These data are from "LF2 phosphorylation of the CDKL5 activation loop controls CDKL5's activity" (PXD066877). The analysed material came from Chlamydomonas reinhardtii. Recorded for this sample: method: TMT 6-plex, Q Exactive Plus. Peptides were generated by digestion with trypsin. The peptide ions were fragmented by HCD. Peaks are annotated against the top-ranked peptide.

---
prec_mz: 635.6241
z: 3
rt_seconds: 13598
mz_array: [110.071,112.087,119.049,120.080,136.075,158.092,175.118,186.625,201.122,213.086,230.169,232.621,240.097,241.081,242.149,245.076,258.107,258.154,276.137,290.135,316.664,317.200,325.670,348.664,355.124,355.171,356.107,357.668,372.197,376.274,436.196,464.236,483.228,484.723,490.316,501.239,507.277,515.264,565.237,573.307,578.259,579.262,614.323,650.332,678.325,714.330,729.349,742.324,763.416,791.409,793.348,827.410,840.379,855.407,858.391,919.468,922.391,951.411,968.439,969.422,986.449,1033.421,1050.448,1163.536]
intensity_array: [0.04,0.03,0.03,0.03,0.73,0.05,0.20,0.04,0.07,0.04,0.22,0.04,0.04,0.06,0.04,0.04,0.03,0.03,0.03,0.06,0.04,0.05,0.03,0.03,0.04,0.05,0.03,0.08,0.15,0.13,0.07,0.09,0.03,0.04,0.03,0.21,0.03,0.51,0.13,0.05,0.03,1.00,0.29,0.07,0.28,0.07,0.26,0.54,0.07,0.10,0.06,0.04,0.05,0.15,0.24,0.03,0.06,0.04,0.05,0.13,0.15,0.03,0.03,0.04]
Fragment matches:
y1 +R	175.118
y3 +NM[Oxidation]	436.196
y4 +E	565.237
y5 +I	678.325
y6 +D	793.348
y7 +E	922.391
y8 +Q	1050.448
y9 +L	1163.536
b1 +[TMT6plex]-S	317.200
b2 +M[Oxidation]	464.236
b3 +D	579.262
b4 +Y	742.324
b5 +L	855.407
y1-NH3	158.092
y2-CH4SO	258.154
y3-CH4SO	372.197
y4-CH4SO	501.239
y5-CH4SO	614.323
y6-CH4SO	729.349
y7-CH4SO	858.391
y8-CH4SO	986.449
y8-NH3	1033.421
b3-CH4SO	515.264
b5-CH4SO	791.409
b6-CH4SO	919.468
a4	714.330
a5	827.410
QE-H2O internal	240.097
LQ internal	242.149
ED internal	245.076
QE internal	258.107
imm. R-NH3	112.087
imm. Y	136.075
cleaved tag	230.169
Peptide candidates:
1. [TMT6plex]-SM[Oxidation]DYLQEDIENM[Oxidation]R (prob. 0.99)
PTMs: a TMT 6/10/11-plex tag on the N-terminus, oxidation on M2 and oxidation on M12
Chemical formula: C75[13C]4H126N19[15N]O30S2
Monoisotopic mass: 1903.8495 Da
Backbone bonds with an ion: 11 of 12
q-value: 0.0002
Protein: TRAF3-interacting protein 1 (CHLRE_11g467739v5, A8JBY2)
Protein positions: 425-437
Neutral mass: 1903.850 Da